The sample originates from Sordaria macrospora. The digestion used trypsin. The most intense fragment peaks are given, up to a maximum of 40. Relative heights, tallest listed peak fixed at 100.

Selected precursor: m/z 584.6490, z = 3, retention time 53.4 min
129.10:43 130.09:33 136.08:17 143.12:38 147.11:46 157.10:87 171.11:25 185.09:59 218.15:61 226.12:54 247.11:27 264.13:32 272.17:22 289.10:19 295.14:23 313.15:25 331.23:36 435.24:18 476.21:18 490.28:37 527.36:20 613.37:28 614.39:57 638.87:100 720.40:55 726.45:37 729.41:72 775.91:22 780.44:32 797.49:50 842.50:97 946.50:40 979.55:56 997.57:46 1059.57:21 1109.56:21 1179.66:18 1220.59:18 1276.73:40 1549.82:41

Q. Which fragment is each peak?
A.
* 147.11 = y1
* 218.15 = y2
* 331.23 = y3
* 527.36 = y5
* 614.39 = y6
* 729.41 = y7
* 842.50 = y8
* 979.55 = y9
* 490.28 = y9(2+)
* 1276.73 = y12
* 638.87 = y12(2+)
* 720.40 = y13(2+)
* 185.09 = b2
* 313.15 = b3
* 476.21 = b4
* 129.10 = y1-18
* 130.09 = y1-17
* 775.91 = y14-17(2+)
* 295.14 = b3-18
* 157.10 = a2
* 226.12 = internal-PQ
* 435.24 = internal-PSLH
* 136.08 = Imm-Y

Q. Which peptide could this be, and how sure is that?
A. SPQYPSLHLDSPVLAK
Confidence in the match: secure
Other candidates: none found

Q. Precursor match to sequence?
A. Against the calculated m/z of 584.6491, the error is -0.1 ppm.

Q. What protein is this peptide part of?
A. GST N-terminal domain-containing protein (SMACR_00542, A0A8S9A122), residues 99 to 114.

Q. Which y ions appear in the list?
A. y1, y2, y3, y5, y6, y7, y8, y9, y12 and y13.